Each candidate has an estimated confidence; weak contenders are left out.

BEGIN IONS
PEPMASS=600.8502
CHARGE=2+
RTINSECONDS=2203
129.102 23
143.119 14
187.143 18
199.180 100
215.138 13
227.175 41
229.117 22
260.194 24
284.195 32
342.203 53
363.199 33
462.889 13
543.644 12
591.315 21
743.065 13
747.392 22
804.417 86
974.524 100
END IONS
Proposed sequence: IIGLGGVLDTSR [99%]
PTMs: none | Formula: C52H93N15O17 | Precursor error: -1.3 ppm | Explained intensity: 71% | Precursor neutral mass: 1199.686 Da | Residues the ladder does not order: G6-V7, L8-D9, T10-R12
Peak annotations: 199.180 -> a_2 | 227.175 -> b_2 | 229.117 -> LD internal | 284.195 -> b_3 | 363.199 -> y_3 | 591.315 -> y_5 | 747.392 -> y_7 | 804.417 -> y_8 | 974.524 -> y_10

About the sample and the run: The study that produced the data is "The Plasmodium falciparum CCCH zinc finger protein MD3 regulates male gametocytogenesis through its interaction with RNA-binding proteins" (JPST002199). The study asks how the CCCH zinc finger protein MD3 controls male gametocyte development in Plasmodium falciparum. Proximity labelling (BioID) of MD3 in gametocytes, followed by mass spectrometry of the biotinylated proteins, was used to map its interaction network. Experimental condition: organism: Plasmodium falciparum. Cleaved with trypsin. Fragmentation by HCD.